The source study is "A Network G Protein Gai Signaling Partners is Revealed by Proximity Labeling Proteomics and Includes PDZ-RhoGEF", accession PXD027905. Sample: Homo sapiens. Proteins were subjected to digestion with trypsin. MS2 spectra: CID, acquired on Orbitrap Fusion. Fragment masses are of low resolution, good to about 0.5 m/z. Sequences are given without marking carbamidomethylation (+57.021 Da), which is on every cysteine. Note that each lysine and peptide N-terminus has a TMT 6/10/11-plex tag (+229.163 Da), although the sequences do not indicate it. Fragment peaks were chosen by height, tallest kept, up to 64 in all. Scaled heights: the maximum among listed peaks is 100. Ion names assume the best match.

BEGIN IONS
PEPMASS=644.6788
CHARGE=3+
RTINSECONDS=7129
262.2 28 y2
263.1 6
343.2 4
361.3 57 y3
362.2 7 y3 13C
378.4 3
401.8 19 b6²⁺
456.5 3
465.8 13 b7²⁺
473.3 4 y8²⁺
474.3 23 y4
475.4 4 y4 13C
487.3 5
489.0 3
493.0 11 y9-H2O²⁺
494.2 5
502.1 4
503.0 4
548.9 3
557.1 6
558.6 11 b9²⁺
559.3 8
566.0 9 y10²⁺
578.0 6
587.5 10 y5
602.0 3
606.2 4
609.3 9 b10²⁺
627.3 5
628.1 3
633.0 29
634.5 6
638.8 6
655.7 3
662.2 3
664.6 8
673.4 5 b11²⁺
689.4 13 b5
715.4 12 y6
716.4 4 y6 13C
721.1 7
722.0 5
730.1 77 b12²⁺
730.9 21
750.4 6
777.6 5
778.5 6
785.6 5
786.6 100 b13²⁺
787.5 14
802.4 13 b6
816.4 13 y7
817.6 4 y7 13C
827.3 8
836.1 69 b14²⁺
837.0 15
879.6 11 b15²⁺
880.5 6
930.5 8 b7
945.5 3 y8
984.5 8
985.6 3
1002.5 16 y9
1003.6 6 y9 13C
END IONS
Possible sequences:
* ESADGLQGETQLLVSR (prob. 0.99)
Mods: only the fixed ones
Matched intensity: 70%
Cleavages seen: 11 of 15
Species: Homo sapiens
Precursor neutral mass: 1931.015 Da
Order not shown by the fragments: E1-G5